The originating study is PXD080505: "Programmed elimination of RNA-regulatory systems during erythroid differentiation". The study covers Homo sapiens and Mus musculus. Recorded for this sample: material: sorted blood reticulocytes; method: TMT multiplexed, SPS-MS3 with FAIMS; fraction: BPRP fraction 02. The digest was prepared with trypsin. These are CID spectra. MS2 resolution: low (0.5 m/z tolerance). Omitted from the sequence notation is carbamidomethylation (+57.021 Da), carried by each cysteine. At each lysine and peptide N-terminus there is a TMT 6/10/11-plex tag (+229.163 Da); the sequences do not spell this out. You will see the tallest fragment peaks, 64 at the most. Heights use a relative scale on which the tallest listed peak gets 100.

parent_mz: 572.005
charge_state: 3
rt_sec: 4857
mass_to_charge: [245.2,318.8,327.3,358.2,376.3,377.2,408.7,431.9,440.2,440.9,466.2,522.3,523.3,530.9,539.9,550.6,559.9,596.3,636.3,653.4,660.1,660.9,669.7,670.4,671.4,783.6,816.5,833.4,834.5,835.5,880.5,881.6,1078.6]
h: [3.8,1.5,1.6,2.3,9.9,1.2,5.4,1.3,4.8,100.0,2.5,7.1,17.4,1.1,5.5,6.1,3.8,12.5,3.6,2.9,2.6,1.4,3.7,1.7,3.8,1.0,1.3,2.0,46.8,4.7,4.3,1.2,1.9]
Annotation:
| m/z | ion |
|---|---|
| 440.9 | y5++ |
| 834.5 | b5+ |
| 523.3 | y2+ |
| 596.3 | b8++ |
| 376.3 | y1+ |
| 522.3 | y6++ |
| 539.9 | b7++ |
| 408.7 | b5-H2O++ |
| 440.2 | b2-NH3+ |
| 835.5 | b5+ isotope |
| 880.5 | y5+ |
| 671.4 | b4+ |
| 636.3 | y3+ |
| 653.4 | b4-H2O+ |
| 466.2 | b6++ |
| 358.2 | y1-H2O+ |
| 1078.6 | b7+ |
| 377.2 | y1+ isotope |
| 881.6 | y5+ isotope |
Candidate: LNITYPM[Oxidation]LFK
Confidence: 0.99
Runners-up: n/a
Modified residues: oxidation on M7; Elemental formula: C76[13C]8H134N14[15N]2O19S; Monoisotopic mass: 1712.9941 Da; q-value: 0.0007